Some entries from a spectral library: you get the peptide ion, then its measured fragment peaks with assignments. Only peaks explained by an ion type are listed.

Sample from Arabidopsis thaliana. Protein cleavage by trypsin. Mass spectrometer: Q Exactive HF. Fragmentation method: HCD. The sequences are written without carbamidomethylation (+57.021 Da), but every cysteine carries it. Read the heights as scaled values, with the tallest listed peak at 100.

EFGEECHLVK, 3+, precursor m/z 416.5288
102.055	16	a1
110.072	5	immonium H
120.081	100	immonium F
129.102	21	y1-H2O
130.086	24	y1-NH3
133.044	2	immonium C(cam)
147.113	43	y1
159.077	26	internal GE-CO
187.072	33	internal GE
223.156	2	internal HL-CO
246.182	22	y2
249.124	20	a2
251.150	5	internal HL
259.108	27	b2-H2O
328.681	7	y5 2+
359.266	12	y3
384.197	25	y6-H2O 2+
393.203	7	y6 2+
409.130	7	internal ECH-H2O
411.179	3	internal CHL
427.139	7	internal ECH
448.717	21	y7-H2O 2+
477.228	11	y8-H2O 2+
486.235	41	y8 2+
496.325	14	y4
510.248	3	internal CHLV
540.224	9	internal ECHL
656.352	15	y5
767.384	3	y6-H2O
785.397	22	y6
Posterior probability: 99%